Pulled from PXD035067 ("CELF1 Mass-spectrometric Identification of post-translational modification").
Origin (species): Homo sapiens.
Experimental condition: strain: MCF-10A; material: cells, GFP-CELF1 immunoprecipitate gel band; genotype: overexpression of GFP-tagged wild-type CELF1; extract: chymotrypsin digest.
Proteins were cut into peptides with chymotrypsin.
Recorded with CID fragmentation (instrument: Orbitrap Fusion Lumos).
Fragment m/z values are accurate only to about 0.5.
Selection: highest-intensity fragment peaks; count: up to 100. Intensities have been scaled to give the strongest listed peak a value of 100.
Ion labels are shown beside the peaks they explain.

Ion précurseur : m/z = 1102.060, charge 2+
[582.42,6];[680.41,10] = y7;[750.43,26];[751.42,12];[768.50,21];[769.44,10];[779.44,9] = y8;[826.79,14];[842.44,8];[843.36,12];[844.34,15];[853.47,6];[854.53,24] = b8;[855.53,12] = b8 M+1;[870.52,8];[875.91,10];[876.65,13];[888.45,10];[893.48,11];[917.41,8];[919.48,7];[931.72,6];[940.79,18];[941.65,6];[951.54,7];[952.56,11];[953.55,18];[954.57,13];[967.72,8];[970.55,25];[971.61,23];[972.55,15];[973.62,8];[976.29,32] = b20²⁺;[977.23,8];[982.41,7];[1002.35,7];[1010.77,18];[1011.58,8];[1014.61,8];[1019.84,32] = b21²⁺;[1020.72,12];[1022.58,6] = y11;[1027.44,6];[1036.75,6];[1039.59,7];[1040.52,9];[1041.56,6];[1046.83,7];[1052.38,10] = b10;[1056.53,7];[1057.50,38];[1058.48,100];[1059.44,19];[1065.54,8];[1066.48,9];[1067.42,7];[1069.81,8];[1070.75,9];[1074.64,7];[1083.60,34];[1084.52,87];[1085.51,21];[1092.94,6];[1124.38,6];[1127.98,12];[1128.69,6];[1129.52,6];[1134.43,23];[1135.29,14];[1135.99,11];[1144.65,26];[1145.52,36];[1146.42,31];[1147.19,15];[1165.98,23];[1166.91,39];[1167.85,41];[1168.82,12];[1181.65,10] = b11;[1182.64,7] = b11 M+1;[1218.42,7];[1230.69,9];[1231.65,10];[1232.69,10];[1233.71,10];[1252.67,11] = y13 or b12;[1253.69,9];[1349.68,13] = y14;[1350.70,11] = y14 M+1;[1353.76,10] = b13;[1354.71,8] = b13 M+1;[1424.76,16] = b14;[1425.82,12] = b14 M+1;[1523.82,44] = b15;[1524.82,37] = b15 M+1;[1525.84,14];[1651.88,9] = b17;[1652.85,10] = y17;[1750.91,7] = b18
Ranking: {"RLAPITSDPTEATAVGAVEASF": "99%"}
Modifications: none
Elemental formula: C96H155N25O34
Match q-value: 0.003
Species: Homo sapiens
Peptide ends: one end was not made by the enzyme
Stretches of unproven order: R1-I5, T6-D8, P9-T10, A12-T13, G16-A17, E19-A20